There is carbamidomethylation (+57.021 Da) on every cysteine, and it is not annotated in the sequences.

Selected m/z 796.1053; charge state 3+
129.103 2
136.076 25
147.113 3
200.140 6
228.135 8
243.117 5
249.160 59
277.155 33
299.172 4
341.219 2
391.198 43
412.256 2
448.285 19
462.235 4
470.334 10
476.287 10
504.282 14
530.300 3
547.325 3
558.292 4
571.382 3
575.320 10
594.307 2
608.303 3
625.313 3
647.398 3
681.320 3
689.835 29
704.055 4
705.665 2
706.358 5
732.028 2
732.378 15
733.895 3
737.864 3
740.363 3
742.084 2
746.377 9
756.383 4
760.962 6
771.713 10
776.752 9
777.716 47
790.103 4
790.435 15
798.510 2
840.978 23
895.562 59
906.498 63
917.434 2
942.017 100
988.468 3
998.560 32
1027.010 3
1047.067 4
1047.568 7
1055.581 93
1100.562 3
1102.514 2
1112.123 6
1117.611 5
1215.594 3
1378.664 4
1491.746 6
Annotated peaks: {"129.10": "y1-H2O", "136.08": "Y immonium", "147.11": "y1", "200.14": "internal LN-CO", "228.14": "internal LN", "249.16": "a2", "277.16": "b2", "299.17": "internal NLA", "341.22": "internal LNL", "391.20": "b3", "412.26": "internal LNLA", "448.29": "y8++", "470.33": "y4", "476.29": "a4", "504.28": "b4", "547.33": "a5", "558.29": "b5-NH3", "571.38": "y5", "575.32": "b5", "625.31": "b10++", "647.40": "y11++", "681.32": "b11-NH3++", "689.84": "b11++", "704.06": "y18+++", "706.36": "b6", "737.86": "b12-NH3++", "746.38": "b12++", "760.96": "y13++", "790.10": "parent-H2O+++", "790.44": "parent-NH3+++", "798.51": "y7", "840.98": "y14++", "895.56": "y8", "906.50": "y15++", "942.02": "y16++", "998.56": "y17++", "1047.07": "y18-NH3++", "1047.57": "y18-NH3++ isotope", "1055.58": "y18++", "1112.12": "y19++", "1378.66": "b11", "1491.75": "b12"}
Possible identities:
* YLNLAMCNLREIPNLTPLIK	99%
Elemental formula: C107H180N28O29S2; Theoretical neutral mass: 2385.2912 Da; Intensity explained: 85%; Order not shown by the fragments: N8-L9, N14-L15, P17-I19

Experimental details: Recorded for this sample: run type: standard. Tandem mass spectra were obtained by HCD. These are synthetic peptides, not a digest.